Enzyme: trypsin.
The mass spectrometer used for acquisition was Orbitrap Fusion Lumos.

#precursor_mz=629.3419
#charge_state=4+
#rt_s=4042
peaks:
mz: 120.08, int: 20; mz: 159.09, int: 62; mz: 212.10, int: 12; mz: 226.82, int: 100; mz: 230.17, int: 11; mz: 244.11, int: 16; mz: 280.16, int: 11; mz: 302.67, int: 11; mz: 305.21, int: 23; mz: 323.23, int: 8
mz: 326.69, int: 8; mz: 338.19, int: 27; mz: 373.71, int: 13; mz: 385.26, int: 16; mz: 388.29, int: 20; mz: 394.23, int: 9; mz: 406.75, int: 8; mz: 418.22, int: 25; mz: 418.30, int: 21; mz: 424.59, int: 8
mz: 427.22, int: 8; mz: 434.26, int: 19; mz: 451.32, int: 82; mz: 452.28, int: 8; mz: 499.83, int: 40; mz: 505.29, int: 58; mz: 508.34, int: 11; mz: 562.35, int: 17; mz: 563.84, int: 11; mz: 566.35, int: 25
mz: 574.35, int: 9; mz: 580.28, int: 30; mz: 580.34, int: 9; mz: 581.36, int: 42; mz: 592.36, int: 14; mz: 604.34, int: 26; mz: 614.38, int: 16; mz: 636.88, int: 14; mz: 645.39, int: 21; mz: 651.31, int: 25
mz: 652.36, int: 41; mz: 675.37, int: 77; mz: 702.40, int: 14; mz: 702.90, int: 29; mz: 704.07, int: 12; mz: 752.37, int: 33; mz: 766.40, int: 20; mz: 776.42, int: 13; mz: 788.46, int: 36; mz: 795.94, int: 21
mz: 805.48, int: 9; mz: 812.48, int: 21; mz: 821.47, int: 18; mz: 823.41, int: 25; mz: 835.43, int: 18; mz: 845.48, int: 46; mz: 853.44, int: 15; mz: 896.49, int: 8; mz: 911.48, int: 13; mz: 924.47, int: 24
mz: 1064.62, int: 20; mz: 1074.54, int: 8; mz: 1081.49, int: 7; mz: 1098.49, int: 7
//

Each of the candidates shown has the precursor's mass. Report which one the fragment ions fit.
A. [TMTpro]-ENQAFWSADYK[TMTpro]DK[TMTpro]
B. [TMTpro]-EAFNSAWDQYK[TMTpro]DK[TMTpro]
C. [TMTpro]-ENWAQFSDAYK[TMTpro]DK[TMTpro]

B, i.e. [TMTpro]-EAFNSAWDQYK[TMTpro]DK[TMTpro].

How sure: confident, 99%
Peak labels: y1 +K[TMTpro] 451.32 | y2 +D 566.35 | y3++ +K[TMTpro] 499.83 | y4++ +Y 581.36 | y5++ +Q 645.39 | y6++ +D 702.90 | y7++ +W 795.94 | b1 +[TMTpro]-E 434.26 | b2 +A 505.29 | b3 +F 652.36 | b4 +N 766.40 | b5 +S 853.44 | b6 +A 924.47 | y5-NH3++ 636.88 | b5-H2O 835.43 | a6 896.49 | Imm-F 120.08 | Imm-W 159.09 | intact tag 305.21
Probable second peptide in the scan: [TMTpro]-LSSTQPNLQNIPIR/3 at m/z 629.03, with y3 385.26 | b3 592.36 | b5 821.47 | y9 1064.62